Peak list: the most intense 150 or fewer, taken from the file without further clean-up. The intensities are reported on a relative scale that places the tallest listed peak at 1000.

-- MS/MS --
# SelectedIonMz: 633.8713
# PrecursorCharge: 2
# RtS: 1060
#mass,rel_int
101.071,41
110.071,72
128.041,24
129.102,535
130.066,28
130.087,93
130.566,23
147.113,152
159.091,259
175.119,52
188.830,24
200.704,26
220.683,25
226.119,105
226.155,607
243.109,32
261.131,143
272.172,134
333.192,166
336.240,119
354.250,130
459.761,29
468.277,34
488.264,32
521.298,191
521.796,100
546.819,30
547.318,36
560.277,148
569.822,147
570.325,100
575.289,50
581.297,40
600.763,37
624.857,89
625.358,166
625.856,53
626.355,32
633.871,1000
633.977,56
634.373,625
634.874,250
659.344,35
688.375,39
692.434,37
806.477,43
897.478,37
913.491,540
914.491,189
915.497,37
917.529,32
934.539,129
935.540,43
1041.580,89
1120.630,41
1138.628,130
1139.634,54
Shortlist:
#1 KPKPQINQWK (confidence 99%)
Elemental formula: C59H95N17O14; Mass error: +2.8 ppm; Observed mass: 1265.728 Da; Residues whose order the peaks leave open: P4-Q5
Ion assignments: 101.071: immonium Q, 129.102: y1-18, 130.087: y1-17, 147.113: y1, 159.091: immonium W, 226.119: internal PQ, 226.155: b2, 243.109: internal NQ, 333.192: y2, 336.240: b3-18, 354.250: b3, 521.298: y8(2+), 521.796: y8(2+) isotope, 569.822: y9(2+), 570.325: y9(2+) isotope, 575.289: y4, 624.857: parent-18(2+), 625.358: parent-17(2+), 625.856: parent-17(2+) isotope, 626.355: parent-17(2+) 2nd isotope, 633.871: parent(2+), 634.373: parent(2+) isotope, 634.874: parent(2+) 2nd isotope, 688.375: y5, 692.434: b6, 806.477: b7, 913.491: y7, 914.491: y7 isotope, 915.497: y7 2nd isotope, 917.529: b8-17, 934.539: b8, 935.540: b8 isotope, 1041.580: y8, 1120.630: b9, 1138.628: y9, 1139.634: y9 isotope

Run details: The sample material stems from Homo sapiens. The digest was prepared with trypsin. The method of fragmentation was HCD.